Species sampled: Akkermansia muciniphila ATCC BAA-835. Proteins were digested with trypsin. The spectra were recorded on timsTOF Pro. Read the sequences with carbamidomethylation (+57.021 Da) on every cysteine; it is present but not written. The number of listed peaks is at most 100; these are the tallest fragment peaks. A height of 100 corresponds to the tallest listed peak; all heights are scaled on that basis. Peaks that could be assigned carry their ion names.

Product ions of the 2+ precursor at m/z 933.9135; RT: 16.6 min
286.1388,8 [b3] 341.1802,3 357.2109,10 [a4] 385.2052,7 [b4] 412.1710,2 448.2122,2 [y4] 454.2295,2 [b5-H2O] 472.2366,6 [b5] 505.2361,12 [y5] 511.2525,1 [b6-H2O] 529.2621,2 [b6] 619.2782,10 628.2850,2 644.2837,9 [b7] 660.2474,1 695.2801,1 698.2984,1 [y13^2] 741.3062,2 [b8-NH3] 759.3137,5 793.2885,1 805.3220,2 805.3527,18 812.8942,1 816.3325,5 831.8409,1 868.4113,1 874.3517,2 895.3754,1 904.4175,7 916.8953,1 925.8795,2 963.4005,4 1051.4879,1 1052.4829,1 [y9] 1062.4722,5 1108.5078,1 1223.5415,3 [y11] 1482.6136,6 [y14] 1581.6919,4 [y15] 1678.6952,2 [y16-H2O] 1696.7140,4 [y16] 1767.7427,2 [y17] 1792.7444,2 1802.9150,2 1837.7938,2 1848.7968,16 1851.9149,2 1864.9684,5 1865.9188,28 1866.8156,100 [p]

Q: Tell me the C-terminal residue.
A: Arginine, R.

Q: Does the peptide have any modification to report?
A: No.

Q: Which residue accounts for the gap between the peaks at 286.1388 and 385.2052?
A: With a residue mass of 99.0684, valine (V) matches the gap of 99.0664.

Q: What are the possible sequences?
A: VADVSGDNGFVWDGGTDR
Confidence in the match: 0.99

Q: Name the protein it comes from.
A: Autotransporter domain-containing protein (CXU09_02975, A0AAP8NQE8), residues 1248 to 1265.